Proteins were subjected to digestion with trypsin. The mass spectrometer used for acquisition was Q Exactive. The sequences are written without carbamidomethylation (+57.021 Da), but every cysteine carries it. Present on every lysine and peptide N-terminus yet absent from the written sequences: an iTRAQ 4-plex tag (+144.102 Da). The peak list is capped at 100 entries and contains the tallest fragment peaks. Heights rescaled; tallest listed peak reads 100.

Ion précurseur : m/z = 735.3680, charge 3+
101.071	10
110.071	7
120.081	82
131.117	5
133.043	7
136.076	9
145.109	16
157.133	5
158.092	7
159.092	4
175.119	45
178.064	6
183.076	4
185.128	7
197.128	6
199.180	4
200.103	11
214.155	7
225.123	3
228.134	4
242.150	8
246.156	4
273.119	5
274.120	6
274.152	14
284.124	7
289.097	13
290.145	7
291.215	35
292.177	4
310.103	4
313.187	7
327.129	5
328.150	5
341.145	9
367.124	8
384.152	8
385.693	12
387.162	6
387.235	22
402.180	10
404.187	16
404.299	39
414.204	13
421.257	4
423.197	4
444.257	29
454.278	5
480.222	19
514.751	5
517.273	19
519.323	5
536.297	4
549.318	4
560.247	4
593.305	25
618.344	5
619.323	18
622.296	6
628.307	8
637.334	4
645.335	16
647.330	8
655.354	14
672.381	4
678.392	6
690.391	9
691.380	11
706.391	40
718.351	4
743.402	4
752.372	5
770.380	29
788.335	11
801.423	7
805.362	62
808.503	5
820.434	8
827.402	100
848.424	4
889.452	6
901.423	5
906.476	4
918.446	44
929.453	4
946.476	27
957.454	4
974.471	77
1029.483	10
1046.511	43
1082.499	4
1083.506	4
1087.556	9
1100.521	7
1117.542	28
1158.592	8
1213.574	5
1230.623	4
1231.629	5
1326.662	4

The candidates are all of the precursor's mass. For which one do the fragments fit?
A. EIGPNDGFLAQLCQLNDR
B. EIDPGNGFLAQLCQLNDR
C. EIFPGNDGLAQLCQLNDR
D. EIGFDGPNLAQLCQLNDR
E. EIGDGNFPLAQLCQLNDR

Candidate A: EIGPNDGFLAQLCQLNDR.

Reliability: 0.99
What each peak is: 175.119 (y1 +R), 290.145 (y2 +D), 404.187 (y3 +N), 517.273 (y4 +L), 645.335 (y5 +Q), 805.362 (y6 +C), 918.446 (y7 +L), 1046.511 (y8 +Q), 1117.542 (y9 +A), 1230.623 (y10 +L), 274.152 (b1 +E), 387.235 (b2 +I), 444.257 (b3 +G), 655.354 (b5 +PN), 770.380 (b6 +D), 827.402 (b7 +G), 974.471 (b8 +F), 1087.556 (b9 +L), 1158.592 (b10 +A), 158.092 (y1-NH3), 273.119 (y2-NH3), 387.162 (y3-NH3), 628.307 (y5-NH3), 788.335 (y6-NH3), 901.423 (y7-NH3), 1029.483 (y8-NH3), 514.751 (y8-H2O++), 1100.521 (y9-NH3), 752.372 (b6-H2O), 246.156 (a1), 946.476 (a8), 157.133 (internal LA-CO), 185.128 (internal LA), 200.103 (internal AQ), 214.155 (internal QL-CO), 228.134 (internal LN), 242.150 (internal QL), 274.120 (internal LC), 289.097 (internal CQ), 313.187 (internal LAQ), 327.129 (internal PND), 384.152 (internal GPND), 402.180 (internal QLC), 101.071 (Imm-Q), 120.081 (Imm-F), 133.043 (Imm-C(cam)), 145.109 (intact tag), 1231.629 (y10 M+1)